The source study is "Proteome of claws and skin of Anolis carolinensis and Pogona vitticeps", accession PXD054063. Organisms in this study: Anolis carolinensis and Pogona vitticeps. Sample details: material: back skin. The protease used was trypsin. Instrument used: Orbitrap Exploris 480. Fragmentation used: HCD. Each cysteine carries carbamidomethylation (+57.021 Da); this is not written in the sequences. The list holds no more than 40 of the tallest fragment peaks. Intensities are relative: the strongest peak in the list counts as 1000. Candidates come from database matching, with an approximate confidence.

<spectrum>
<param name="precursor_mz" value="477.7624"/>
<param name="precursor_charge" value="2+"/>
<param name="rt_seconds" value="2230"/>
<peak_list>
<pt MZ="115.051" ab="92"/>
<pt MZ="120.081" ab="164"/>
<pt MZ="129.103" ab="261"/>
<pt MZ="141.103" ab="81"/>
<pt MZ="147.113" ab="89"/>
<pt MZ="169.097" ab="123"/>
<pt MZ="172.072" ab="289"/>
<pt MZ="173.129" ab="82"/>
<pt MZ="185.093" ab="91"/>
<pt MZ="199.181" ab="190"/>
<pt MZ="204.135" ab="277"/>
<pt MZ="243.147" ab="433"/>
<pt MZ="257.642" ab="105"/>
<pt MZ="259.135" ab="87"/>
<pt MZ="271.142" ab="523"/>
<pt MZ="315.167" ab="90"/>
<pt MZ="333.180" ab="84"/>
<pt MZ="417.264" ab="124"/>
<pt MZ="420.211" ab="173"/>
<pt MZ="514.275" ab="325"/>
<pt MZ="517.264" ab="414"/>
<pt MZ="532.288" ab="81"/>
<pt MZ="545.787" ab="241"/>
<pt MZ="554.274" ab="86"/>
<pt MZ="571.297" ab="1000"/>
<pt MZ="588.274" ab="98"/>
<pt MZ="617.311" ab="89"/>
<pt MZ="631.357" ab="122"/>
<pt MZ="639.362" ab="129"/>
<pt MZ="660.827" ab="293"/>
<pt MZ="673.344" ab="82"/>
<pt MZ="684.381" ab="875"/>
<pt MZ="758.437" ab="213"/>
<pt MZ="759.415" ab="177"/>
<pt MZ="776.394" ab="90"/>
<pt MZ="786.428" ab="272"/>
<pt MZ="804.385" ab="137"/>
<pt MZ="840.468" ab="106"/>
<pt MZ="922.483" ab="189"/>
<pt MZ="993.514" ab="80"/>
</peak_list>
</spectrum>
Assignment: (carb)-AGVIGPAGNR
ID confidence: very likely
Other contenders: none in contention
Modified residues: carbamylation on the N-terminus
Elemental formula: C39H67N15O13
Calculated monoisotopic mass: 953.5043 Da
Error: +6.2 ppm
Matched intensity: 48%
Bond coverage: 5 of 9
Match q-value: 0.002
Organism: Pogona vitticeps
Neutral mass: 953.510 Da
Order not shown by the fragments: P6-R10
Explained peaks: y_5 514.275; y_5++ 257.642; y_6 571.297; y_7 684.381; y_9 840.468; b_1 115.051; b_2 172.072; b_3 271.142; y_6-NH3 554.274; a_3 243.147; internal PA-CO 141.103; internal PA 169.097